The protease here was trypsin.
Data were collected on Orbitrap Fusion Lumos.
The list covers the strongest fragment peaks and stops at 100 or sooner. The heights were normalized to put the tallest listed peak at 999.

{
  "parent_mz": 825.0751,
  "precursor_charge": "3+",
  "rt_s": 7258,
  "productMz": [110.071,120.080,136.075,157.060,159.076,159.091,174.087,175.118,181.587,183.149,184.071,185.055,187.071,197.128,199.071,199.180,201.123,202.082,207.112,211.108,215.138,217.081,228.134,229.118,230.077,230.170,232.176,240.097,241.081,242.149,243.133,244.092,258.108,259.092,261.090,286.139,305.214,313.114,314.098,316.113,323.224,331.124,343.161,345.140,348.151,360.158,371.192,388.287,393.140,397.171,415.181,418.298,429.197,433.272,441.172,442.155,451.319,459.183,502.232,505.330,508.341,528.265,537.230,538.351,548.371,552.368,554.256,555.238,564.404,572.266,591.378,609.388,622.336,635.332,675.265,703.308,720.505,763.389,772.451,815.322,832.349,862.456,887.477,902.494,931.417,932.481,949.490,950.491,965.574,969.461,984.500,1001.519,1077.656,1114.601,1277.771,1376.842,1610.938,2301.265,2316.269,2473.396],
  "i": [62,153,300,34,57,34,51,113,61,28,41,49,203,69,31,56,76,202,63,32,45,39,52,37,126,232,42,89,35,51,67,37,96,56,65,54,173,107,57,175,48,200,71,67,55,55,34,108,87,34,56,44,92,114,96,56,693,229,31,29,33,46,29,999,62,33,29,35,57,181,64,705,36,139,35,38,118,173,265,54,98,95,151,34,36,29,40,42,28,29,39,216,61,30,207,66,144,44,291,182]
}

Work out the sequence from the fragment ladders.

Precursor m/z 825.0751, charge 3+, neutral mass 2472.203 Da.

y fragments, read from the C-terminus, starting with one water and one proton (19.018):
y1 451.319: +432.301 = K(+304.21)
y2 538.351: +87.032 = S
y3 609.388: +71.037 = A
y4 772.451: +163.063 = Y
y5 887.477: +115.026 = D
y6 1001.519: +114.042 = N
y7 1114.601: +113.082 = L/I
What remains between the final y ion and the whole peptide (MH+)? 1358.61 = an unassigned stretch

The b series goes from the N-terminus, and its starting value is a proton (1.007):
b2 202.082: +201.075 = a gap that could be N + S
b3 331.124: +129.042 = E
b4 459.183: +128.059 = Q
b5 572.266: +113.083 = L/I
b6 703.308: +131.042 = M
b7 832.349: +129.041 = E
b8 931.417: +99.068 = V

Between the cleavages of b 931.417 and y 1114.601, by the precursor mass: 428.20 = an unassigned stretch

Together the steps give {201.075}EQLMEV{428.20}LNDYASK[+304.2071], with each open stretch written as its mass. Each L may be isoleucine.

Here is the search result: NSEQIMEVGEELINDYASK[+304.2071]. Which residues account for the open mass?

NS weighs 201.075, for the gap of 201.075.
GEEL weighs 428.191, for the gap of 428.20.
Total: 2472.201 Da calculated, 2472.203 Da from the precursor.

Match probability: 99%
Interpreted peaks:
451.319	y1
538.351	y2
609.388	y3
772.451	y4
887.477	y5
1001.519	y6
1114.601	y7
202.082	b2
331.124	b3
459.183	b4
572.266	b5
703.308	b6
832.349	b7
931.417	b8
591.378	y3-H2O
984.500	y6-NH3
763.389	y11-NH3(2+)
184.071	b2-H2O
185.055	b2-NH3
313.114	b3-H2O
314.098	b3-NH3
441.172	b4-H2O
442.155	b4-NH3
554.256	b5-H2O
555.238	b5-NH3
815.322	b7-NH3
174.087	a2
159.076	internal-AS
187.071	internal-GE
199.071	internal-SE-H2O
201.123	internal-EV-CO
211.108	internal-EV-H2O
215.138	internal-EL-CO
217.081	internal-SE
228.134	internal-IN
229.118	internal-EV
230.077	internal-ND
240.097	internal-EQ-H2O
241.081	internal-EE-H2O
242.149	internal-QI
243.133	internal-EL
258.108	internal-EQ
259.092	internal-EE
261.090	internal-ME
286.139	internal-EVG
316.113	internal-GEE
343.161	internal-IND
345.140	internal-SEQ
360.158	internal-MEV
371.192	internal-EQI
393.140	internal-NDY
415.181	internal-EVGE
429.197	internal-GEEL
502.232	internal-EQIM
136.075	imm. Y
305.214	intact tag